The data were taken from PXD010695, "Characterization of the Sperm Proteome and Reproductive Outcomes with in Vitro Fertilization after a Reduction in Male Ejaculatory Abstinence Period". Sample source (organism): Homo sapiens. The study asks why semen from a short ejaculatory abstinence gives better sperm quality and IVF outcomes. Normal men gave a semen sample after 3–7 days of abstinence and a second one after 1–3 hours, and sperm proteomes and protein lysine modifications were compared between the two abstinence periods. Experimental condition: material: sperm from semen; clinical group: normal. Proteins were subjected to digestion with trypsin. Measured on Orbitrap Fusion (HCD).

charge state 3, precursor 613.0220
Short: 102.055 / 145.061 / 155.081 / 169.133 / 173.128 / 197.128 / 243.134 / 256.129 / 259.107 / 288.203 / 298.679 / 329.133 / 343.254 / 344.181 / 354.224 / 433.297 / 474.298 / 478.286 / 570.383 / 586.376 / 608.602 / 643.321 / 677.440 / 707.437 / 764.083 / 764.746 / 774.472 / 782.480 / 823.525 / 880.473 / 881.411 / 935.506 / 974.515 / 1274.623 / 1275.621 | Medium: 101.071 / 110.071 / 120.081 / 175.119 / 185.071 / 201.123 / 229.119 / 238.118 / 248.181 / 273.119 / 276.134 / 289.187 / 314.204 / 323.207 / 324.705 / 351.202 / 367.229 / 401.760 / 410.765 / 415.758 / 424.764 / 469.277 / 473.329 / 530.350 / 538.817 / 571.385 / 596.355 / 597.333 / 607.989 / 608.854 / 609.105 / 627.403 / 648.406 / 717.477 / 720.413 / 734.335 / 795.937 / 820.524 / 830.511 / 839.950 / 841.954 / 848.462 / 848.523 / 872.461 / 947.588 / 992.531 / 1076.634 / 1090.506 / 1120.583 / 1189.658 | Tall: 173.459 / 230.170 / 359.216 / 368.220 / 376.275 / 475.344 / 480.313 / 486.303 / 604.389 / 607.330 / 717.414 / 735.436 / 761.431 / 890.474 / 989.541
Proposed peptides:
- [TMT6plex]-HLPASIVEFQPTLR (prob. 99%)
Calculated mass: 1836.0461 Da
Explained intensity: 57%
Bond coverage: 11 of 13
Precursor neutral mass: 1836.044 Da
Peak labels:
- 175.119: y1
- 288.203: y2
- 486.303: y4
- 761.431: y6
- 890.474: y7
- 989.541: y8
- 1189.658: y10
- 367.229: b1
- 480.313: b2
- 289.187: b3²⁺
- 648.406: b4
- 324.705: b4²⁺
- 735.436: b5
- 368.220: b5²⁺
- 848.523: b6
- 424.764: b6²⁺
- 947.588: b7
- 474.298: b7²⁺
- 1076.634: b8
- 538.817: b8²⁺
- 469.277: y4-NH3
- 596.355: y5-H2O
- 597.333: y5-NH3
- 298.679: y5-H2O²⁺
- 872.461: y7-H2O
- 359.216: b5-H2O²⁺
- 830.511: b6-H2O
- 415.758: b6-H2O²⁺
- 707.437: a5
- 820.524: a6
- 173.128: int. SI-CO
- 201.123: int. SI
- 229.119: int. VE
- 238.118: int. PAS-H2O
- 256.129: int. PAS
- 276.134: int. FQ
- 101.071: immonium Q
- 102.055: immonium E
- 110.071: immonium H
- 120.081: immonium F
- 230.170: intact tag